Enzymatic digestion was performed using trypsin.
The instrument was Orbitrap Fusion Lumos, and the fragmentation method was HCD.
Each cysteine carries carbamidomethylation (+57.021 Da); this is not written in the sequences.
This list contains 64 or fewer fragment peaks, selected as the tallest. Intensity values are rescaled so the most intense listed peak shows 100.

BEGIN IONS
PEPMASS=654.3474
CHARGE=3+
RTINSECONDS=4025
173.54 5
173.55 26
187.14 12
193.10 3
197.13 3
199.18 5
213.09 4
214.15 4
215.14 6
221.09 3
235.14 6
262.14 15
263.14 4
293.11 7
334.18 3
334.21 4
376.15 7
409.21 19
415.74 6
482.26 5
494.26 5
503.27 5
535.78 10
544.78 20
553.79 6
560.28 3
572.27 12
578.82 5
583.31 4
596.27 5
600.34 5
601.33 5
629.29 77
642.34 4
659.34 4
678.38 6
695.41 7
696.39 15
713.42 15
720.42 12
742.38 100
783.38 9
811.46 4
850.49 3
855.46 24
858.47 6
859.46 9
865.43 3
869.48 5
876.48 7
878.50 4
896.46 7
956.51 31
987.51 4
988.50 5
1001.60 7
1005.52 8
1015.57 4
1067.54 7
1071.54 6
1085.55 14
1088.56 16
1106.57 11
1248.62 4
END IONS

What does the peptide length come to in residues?
The peptide has 16 residues.

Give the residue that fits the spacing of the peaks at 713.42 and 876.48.
Spacing 163.06 -> tyrosine (Y), residue mass 163.06.

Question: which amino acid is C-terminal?
That is lysine (K).

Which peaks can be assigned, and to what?
- y_6+, 742.38
- y_5+, 629.29
- y_8+, 956.51
- y_7+, 855.46
- b_9-H2O++, 544.78
- y_3+, 409.21
- b_9-H2O+, 1088.56
- b_6+, 713.42
- b_6-NH3+, 696.39
- y_2+, 262.14
- y_9+, 1085.55
- y_4+, 572.27
- int(TL-CO), 187.14
- b_9+, 1106.57
- b_7-NH3+, 859.46
- b_8+, 1005.52
- b_7+, 876.48
- b_6-H2O+, 695.41
- y_9-H2O+, 1067.54
- int(YE), 293.11
- b_9++, 553.79
- b_7-H2O+, 858.47
- int(TL), 215.14
- b_8-H2O++, 494.26
- b_10-H2O++, 601.33
- b_4-NH3+, 482.26
- b_8++, 503.27
- b_5+, 600.34
- b_8-NH3+, 988.50
- b_8-H2O+, 987.51
- y_10+, 1248.62
- a_2+, 214.15
- b_5-NH3+, 583.31
- int(GY-CO), 193.10
- int(IGY), 334.18
- int(TL-H2O), 197.13
- int(GY), 221.09

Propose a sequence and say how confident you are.
QLKETLYETIIGYFDK 99%